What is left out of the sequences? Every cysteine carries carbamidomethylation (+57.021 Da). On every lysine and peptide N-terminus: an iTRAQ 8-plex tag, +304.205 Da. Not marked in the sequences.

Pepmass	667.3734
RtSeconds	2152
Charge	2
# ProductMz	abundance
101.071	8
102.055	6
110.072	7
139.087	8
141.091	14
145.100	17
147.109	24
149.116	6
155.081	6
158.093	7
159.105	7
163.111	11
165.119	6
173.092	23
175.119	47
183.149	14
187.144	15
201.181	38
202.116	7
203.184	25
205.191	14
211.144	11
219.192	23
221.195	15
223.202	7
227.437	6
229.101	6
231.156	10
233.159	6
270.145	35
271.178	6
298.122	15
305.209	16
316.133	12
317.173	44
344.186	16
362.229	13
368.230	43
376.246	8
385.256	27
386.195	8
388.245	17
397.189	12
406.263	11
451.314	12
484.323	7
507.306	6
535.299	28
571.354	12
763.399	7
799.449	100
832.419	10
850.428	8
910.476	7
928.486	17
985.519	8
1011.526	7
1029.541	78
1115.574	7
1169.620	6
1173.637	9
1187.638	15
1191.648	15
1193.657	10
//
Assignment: TEPMSVPLR
P(correct): 99%
Calculated monoisotopic mass: 1332.7378 Da | Cleavages seen: 6 of 8 | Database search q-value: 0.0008 | Order not shown by the fragments: P3-M4, P7-L8
Fragment assignments: {"102.06": "imm(E)", "158.09": "y1-NH3", "175.12": "y1", "271.18": "y2-NH3", "298.12": "PMS-H2O internal", "316.13": "PMS internal", "368.23": "y3-NH3", "385.26": "y3", "406.26": "b1", "484.32": "y4", "507.31": "a2", "535.30": "b2", "571.35": "y5", "763.40": "b4", "799.45": "y7", "832.42": "b5-H2O", "850.43": "b5", "910.48": "y8-H2O", "928.49": "y8"}

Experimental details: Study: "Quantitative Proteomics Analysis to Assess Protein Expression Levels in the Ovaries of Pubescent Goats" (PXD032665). The specimen is from Capra hircus. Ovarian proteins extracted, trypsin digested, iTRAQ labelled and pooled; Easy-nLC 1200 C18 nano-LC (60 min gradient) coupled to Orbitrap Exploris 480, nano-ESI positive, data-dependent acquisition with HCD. Sample details: strain: Anhui white goat; material: ovary; itraq mix: prepubertal and pubertal ovaries. The proteins had been digested by trypsin.